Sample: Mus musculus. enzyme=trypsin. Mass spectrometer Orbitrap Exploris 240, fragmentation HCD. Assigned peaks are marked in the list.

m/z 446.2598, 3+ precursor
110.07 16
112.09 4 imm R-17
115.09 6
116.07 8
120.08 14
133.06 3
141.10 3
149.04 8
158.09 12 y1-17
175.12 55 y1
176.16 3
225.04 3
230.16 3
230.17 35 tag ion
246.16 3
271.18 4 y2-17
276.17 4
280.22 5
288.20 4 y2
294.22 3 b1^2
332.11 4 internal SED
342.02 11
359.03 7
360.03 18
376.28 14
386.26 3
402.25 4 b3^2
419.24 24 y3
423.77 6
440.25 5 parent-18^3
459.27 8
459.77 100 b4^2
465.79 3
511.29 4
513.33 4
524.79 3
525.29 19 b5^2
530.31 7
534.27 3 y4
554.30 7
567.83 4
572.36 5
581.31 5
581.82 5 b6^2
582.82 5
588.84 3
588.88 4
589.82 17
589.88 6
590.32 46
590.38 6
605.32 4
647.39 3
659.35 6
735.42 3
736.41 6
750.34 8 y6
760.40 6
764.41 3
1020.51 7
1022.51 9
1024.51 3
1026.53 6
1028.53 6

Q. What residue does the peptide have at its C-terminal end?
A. Arginine (R).

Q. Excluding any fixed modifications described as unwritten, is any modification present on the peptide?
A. Yes (a TMT 6/10/11-plex tag on the N-terminus and a TMT 6/10/11-plex tag on K1).

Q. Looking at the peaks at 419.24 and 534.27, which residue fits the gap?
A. gap=115.03; residue=aspartate (D); residue mass=115.03

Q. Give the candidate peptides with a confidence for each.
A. [+229.1629]-K[+229.1629]SEDMLR - 0.99

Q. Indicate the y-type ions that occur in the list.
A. y1, y2, y3, y4 and y6.